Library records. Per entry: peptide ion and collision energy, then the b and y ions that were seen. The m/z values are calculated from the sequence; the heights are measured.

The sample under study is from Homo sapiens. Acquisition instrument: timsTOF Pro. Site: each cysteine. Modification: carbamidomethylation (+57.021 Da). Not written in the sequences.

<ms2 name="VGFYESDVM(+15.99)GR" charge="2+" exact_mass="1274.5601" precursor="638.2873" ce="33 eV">
<mz_values>304.166 593.271 596.271 680.303 798.330 809.346 972.409 1101.456 1176.499</mz_values>
<intensity_values>48 59 17 48 19 76 100 30 55</intensity_values>
<ion>"b3" "y5" "b5" "y6" "b7" "y7" "y8" "b10" "y10"</ion>
</ms2>

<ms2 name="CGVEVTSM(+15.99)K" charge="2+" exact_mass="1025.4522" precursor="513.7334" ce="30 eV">
<mz_values>482.228 581.296 710.339 733.319 866.429</mz_values>
<intensity_values>72 100 44 32 19</intensity_values>
<ion>"y4" "y5" "y6" "b7" "y8"</ion>
</ms2>

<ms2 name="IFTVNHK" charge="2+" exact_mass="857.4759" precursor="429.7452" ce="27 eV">
<mz_values>261.160 284.172 362.207 398.215 497.283 575.319 598.331 745.399</mz_values>
<intensity_values>18 32 13 14 43 16 71 100</intensity_values>
<ion>"b2" "y2" "b3" "y3" "y4" "b5" "y5" "y6"</ion>
</ms2>